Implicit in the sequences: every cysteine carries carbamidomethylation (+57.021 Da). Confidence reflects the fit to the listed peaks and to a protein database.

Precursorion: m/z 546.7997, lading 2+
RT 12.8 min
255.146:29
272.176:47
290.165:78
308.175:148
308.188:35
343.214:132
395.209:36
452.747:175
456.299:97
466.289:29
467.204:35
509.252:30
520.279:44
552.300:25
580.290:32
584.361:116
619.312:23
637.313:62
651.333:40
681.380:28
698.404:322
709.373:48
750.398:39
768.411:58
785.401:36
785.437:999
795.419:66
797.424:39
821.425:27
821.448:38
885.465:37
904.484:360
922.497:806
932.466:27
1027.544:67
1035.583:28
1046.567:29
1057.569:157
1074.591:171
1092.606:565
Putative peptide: GLHSNQIAPR
Confidence in the match: very high
PTMs: none
Molecular formula: C46H77N17O14
Calculated mass: 1091.5836 Da
Error: +1.1 ppm
Neutral mass: 1091.585 Da
Order not shown by the fragments: P9-R10
Fragment matches:
255.146:29 y2-NH3
272.176:47 y2
290.165:78 b3-H2O
308.175:148 b3
308.188:35 ?
343.214:132 y3
395.209:36 b4
452.747:175 y8-H2O^2
456.299:97 y4
466.289:29 ?
467.204:35 HSNQ internal
509.252:30 b5
520.279:44 ?
552.300:25 ?
580.290:32 ?
584.361:116 y5
619.312:23 ?
637.313:62 b6
651.333:40 ?
681.380:28 y6-NH3
698.404:322 y6
709.373:48 ?
750.398:39 b7
768.411:58 y7-NH3
785.401:36 ?
785.437:999 y7
795.419:66 ?
797.424:39 ?
821.425:27 ?
821.448:38 ?
885.465:37 ?
904.484:360 y8-H2O
922.497:806 y8
932.466:27 ?
1027.544:67 ?
1035.583:28 y9
1046.567:29 ?
1057.569:157 ?
1074.591:171 ?
1092.606:565 prec

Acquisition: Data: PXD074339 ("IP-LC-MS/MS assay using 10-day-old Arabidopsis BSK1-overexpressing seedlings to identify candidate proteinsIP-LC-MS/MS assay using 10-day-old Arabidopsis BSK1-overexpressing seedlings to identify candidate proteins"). The biological material was derived from Arabidopsis thaliana. Recorded for this sample: material: seedlings; time: 10 days; extract: anti-GFP immunoprecipitation. Digestion enzyme: trypsin. Spectra were acquired by CID fragmentation; the instrument was timsTOF Pro.